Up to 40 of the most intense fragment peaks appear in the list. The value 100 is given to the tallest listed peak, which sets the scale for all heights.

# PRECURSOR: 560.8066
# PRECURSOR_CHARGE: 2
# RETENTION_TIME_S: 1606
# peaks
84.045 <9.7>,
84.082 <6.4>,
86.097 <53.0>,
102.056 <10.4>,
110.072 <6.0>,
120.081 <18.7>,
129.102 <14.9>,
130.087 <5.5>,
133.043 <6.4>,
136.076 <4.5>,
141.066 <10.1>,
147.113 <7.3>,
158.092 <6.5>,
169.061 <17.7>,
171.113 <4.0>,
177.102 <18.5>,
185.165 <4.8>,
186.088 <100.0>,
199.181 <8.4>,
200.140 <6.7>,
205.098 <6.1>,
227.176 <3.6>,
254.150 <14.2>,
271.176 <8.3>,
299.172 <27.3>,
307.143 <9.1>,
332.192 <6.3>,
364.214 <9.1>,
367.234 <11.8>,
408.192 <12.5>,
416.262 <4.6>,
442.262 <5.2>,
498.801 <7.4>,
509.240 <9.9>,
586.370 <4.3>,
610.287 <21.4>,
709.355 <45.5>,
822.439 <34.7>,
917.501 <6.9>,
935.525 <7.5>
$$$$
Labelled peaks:
147.113,y1 +K
307.143,y3 +GC
408.192,y4 +T
509.240,y5 +T
610.287,y6 +T
709.355,y7 +V
822.439,y8 +I
935.525,y9 +I
186.088,b2 +AN
299.172,b3 +I
129.102,y1-H2O
130.087,y1-NH3
169.061,b2-NH3
158.092,a2
271.176,a3
199.181,int. II-CO
227.176,int. II
84.082,K-NH3 immonium
86.097,L/I immonium
Proposed peptide: ANIIVTTTGCK
Confidence: firm
PTMs: none
Elemental formula: C47H85N13O16S
Calculated mass: 1119.5958 Da
Precursor error: +2.5 ppm
Bond coverage: 8 of 10
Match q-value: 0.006
Observed mass: 1119.599 Da

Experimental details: Digest: trypsin. Frag. method: HCD.